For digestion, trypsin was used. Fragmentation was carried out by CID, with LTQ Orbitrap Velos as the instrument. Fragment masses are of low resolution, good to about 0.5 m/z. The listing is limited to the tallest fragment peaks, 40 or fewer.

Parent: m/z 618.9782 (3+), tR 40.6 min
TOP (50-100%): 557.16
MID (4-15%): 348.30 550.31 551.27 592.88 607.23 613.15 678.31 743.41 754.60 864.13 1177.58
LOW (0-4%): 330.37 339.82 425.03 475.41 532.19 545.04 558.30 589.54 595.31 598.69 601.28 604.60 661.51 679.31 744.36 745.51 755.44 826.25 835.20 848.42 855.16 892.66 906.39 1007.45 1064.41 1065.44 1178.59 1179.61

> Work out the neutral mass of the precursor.
Using (m/z − 1.00728) × 3, the mass is 1853.913 Da.

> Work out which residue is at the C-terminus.
K (lysine).

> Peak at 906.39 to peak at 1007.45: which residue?
A difference of 101.06 is observed; it matches threonine (T), residue mass 101.05.

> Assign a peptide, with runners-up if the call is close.
- ADGTRLEYTGIKSDGSGK | secure

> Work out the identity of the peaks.
  348.30 y4
  550.31 y6
  678.31 y7
  848.42 y9
  475.41 y10²⁺
  835.20 y16²⁺
  743.41 b7
  906.39 b8
  1007.45 b9
  1064.41 b10
  1177.58 b11
  754.60 b14²⁺
  551.27 b16³⁺ or y16-H2O³⁺
  557.16 y11²⁺ or y16³⁺
  613.15 precursor-H2O³⁺
  679.31 y7+i
  744.36 b7+i
  1065.44 b10+i
  1178.59 b11+i

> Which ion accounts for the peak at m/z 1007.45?
The annotation at m/z 1007.45 is b9, which stands for the first 9 residues (ADGTRLEYT), charge 1+.

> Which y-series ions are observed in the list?
y4, y6, y7, y9, y10 and y16.

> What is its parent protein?
Outer surface protein A (ospA, P0CL66), residues 140 to 157.